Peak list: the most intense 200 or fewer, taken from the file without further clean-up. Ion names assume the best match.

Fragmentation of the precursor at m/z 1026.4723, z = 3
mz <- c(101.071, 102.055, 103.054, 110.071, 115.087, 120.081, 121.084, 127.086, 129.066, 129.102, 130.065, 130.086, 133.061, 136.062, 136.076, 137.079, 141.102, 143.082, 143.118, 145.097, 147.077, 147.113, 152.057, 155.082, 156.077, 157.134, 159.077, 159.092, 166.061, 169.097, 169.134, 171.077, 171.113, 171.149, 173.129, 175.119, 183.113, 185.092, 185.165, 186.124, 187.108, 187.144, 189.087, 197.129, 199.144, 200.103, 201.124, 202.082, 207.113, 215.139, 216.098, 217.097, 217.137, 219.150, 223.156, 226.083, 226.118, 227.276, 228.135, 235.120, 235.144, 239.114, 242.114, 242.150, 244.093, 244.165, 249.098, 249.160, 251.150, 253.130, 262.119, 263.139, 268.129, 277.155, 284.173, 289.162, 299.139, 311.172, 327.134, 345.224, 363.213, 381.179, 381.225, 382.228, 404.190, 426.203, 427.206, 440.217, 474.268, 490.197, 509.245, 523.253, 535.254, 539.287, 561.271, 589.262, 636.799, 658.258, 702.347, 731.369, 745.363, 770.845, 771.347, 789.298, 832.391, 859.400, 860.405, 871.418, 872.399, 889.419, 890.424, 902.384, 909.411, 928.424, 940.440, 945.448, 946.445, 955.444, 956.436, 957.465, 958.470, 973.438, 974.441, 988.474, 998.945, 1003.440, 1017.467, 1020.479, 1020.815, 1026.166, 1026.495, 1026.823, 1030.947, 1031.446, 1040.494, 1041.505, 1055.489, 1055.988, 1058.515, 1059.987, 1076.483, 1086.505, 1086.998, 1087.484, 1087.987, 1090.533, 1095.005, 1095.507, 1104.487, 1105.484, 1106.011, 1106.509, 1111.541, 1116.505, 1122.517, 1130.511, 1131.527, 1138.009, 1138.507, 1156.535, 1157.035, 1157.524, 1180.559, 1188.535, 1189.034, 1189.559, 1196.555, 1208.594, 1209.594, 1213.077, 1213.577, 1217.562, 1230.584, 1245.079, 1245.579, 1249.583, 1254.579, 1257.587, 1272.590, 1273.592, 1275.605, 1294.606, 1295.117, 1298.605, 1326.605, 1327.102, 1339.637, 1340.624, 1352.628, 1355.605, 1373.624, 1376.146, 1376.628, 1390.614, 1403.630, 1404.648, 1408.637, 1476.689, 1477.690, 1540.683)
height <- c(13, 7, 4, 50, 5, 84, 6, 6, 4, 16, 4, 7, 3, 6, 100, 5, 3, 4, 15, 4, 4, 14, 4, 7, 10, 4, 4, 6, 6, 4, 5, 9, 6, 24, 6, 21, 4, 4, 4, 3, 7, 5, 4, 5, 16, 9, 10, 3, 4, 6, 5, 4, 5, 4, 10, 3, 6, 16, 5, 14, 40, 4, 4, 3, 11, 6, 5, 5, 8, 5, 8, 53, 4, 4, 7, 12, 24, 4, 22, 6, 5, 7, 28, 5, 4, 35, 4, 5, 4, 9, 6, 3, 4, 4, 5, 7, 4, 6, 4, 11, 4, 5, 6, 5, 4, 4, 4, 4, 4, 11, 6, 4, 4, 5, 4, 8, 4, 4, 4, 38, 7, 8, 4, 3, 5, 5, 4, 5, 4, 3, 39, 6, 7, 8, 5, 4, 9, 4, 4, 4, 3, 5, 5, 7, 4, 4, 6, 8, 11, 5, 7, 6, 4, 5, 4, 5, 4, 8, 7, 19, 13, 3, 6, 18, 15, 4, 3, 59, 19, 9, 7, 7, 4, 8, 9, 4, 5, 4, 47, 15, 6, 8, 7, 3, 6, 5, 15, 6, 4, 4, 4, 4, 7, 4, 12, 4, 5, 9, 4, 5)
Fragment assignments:
| m/z | ion |
|---|---|
| 175.119 | y1 +R |
| 345.224 | y3 +GI |
| 474.268 | y4 +E |
| 731.369 | y7 +GAE |
| 957.465 | y9 +PE |
| 1272.590 | y12 +PAM[Oxidation] |
| 636.799 | y12++ |
| 1403.630 | y13 +M |
| 1540.683 | y14 +H |
| 770.845 | y14++ |
| 1030.947 | y18++ |
| 1087.484 | y19++ +L |
| 1138.009 | y20++ +T |
| 1188.535 | y21++ +T |
| 1245.079 | y22++ +I |
| 1326.605 | y23++ +Y |
| 263.139 | b2 +VY |
| 426.203 | b3 +Y |
| 589.262 | b4 +Y |
| 702.347 | b5 +I |
| 940.440 | y9-NH3 |
| 1040.494 | y10-CH4SO |
| 1111.541 | y11-CH4SO |
| 1208.594 | y12-CH4SO |
| 1254.579 | y12-H2O |
| 1339.637 | y13-CH4SO |
| 1476.689 | y14-CH4SO |
| 998.945 | y18-CH4SO++ |
| 1055.489 | y19-CH4SO++ |
| 1106.011 | y20-CH4SO++ |
| 1156.535 | y21-CH4SO++ |
| 1213.077 | y22-CH4SO++ |
| 1294.606 | y23-CH4SO++ |
| 235.144 | a2 |
| 561.271 | a4 |
| 440.217 | int. YYI |
| 490.197 | int. YYY |
| 102.055 | immonium E |
| 110.071 | immonium H |
| 136.076 | immonium Y |
| 137.079 | immonium Y 13C |
| 427.206 | b3 13C |
| 771.347 | y14++ 13C |
| 958.470 | y9 13C |
| 1031.446 | y18++ 13C |
| 1041.505 | y10-CH4SO 13C |
| 1055.988 | y19-CH4SO++ 13C |
| 1087.987 | y19++ 13C |
| 1106.509 | y20-CH4SO++ 13C |
| 1138.507 | y20++ 13C |
| 1157.035 | y21-CH4SO++ 13C |
| 1189.034 | y21++ 13C |
| 1209.594 | y12-CH4SO 13C |
| 1213.577 | y22-CH4SO++ 13C |
| 1245.579 | y22++ 13C |
| 1273.592 | y12 13C |
| 1295.117 | y23-CH4SO++ 13C |
| 1327.102 | y23++ 13C |
| 1477.690 | y14-CH4SO 13C |
ID: VYYYITTLNENYHMPAM[Oxidation]PEGAEEGIR (confidence 99%)
Formula: C137H201N33O44S2
Backbone bonds with an ion: 15 of 25
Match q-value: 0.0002
Termini: one end was not made by the enzyme
Residues whose order the peaks leave open: V1-Y2, N9-Y12, P15-M17, P18-E19, G20-E22, G24-I25

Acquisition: Protease: trypsin. Fragmentation mode: HCD.